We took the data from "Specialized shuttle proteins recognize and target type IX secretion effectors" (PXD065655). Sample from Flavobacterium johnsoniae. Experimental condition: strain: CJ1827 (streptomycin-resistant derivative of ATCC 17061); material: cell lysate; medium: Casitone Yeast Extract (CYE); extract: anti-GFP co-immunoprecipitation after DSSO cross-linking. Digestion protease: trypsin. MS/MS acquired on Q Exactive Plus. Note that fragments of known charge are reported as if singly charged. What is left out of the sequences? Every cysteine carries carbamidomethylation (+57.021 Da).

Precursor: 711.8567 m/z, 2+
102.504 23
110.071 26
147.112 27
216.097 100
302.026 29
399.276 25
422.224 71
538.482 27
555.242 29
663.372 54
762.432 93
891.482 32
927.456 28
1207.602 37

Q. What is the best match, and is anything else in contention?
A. TNNTTEVIQSTSK
Posterior probability: 99%
Competing matches: none close

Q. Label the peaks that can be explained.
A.
y1: 147.112
y4: 422.224
y6: 663.372
y7: 762.432
y8: 891.482
y11: 1207.602
b2: 216.097

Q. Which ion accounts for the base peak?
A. That peak, m/z 216.097, is b2: the first 2 residues (TN), charge 1+.

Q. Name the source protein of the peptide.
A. Peptidoglycan hydrolase (SAMN05444388_11381, A0A1M5UBY8), residues 55 to 67; the same sequence is also encoded elsewhere (other genes: 1).